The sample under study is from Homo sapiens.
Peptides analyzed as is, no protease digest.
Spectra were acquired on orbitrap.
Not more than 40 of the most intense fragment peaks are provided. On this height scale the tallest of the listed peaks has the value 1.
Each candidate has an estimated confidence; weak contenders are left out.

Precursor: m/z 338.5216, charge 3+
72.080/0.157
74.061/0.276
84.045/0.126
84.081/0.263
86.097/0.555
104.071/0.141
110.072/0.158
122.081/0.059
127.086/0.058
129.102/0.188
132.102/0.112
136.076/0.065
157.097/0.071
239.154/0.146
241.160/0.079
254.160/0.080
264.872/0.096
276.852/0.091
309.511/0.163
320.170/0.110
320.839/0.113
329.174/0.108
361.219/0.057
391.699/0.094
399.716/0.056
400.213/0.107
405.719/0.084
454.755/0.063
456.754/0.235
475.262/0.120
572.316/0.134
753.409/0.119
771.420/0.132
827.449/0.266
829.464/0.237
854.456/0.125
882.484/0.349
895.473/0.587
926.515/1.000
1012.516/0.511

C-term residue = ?
It is valine (V).

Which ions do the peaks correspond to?
72.080 [Imm-V], 74.061 [Imm-T], 157.097 [a(2)+], 309.511 [y(8)+++], 361.219 [y(3)+], 454.755 [y(8)-H2O++], 475.262 [y(4)+], 572.316 [y(5)+], 829.464 [y(7)+], 926.515 [y(8)+]

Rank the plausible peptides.
SPRTPNRSV
Estimated confidence: very high